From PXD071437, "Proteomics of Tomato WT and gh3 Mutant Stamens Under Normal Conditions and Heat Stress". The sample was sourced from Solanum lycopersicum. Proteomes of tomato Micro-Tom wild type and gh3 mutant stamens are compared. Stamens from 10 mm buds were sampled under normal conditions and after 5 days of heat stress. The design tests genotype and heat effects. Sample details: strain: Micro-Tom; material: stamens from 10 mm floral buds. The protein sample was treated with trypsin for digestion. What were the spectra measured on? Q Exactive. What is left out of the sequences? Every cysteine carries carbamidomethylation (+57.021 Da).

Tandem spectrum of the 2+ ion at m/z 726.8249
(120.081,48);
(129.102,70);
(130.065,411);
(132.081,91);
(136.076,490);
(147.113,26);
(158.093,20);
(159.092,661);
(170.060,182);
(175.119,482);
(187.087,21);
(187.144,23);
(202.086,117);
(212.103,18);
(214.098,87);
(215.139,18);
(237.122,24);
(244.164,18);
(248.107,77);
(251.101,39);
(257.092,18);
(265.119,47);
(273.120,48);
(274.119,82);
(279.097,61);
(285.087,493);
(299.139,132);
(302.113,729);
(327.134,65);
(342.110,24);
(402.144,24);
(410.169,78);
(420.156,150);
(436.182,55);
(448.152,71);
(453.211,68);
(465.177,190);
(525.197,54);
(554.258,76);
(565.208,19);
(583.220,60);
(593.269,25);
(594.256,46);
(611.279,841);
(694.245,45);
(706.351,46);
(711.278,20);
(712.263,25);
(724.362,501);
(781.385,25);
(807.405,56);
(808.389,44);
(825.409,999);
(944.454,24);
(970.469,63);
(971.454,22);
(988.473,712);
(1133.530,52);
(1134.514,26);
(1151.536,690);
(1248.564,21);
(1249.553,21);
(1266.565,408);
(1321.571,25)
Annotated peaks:
- y1+, 175.12
- y3+, 453.21
- y4+, 554.26
- y5+, 611.28
- y6+, 724.36
- y7+, 825.41
- y8+, 988.47
- y9+, 1151.54
- y10+, 1266.57
- b2+, 302.11
- b3+, 465.18
- y1-NH3+, 158.09
- y2-NH3+, 273.12
- y3-NH3+, 436.18
- y5-H2O+, 593.27
- y5-NH3+, 594.26
- y6-H2O+, 706.35
- y7-H2O+, 807.41
- y7-NH3+, 808.39
- y8-H2O+, 970.47
- y8-NH3+, 971.45
- y9-H2O+, 1133.53
- y9-NH3+, 1134.51
- y10-H2O+, 1248.56
- b5-H2O+, 711.28
- a2+, 274.12
- int. TI-CO, 187.14
- int. TI, 215.14
- int. YT-CO, 237.12
- int. DY-CO, 251.10
- int. YT, 265.12
- int. DY, 279.10
- int. YY-CO, 299.14
- int. YY, 327.13
- imm. Y, 136.08
- imm. W, 159.09
Putative peptide: WDYYTIGTYDR
Probability: 0.99
Molecular formula: C68H89N15O21
Theoretical neutral mass: 1451.6357 Da
Backbone bonds with an ion: 9 of 10
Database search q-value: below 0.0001
Protein's organism: Solanum lycopersicum
Neutral mass: 1451.635 Da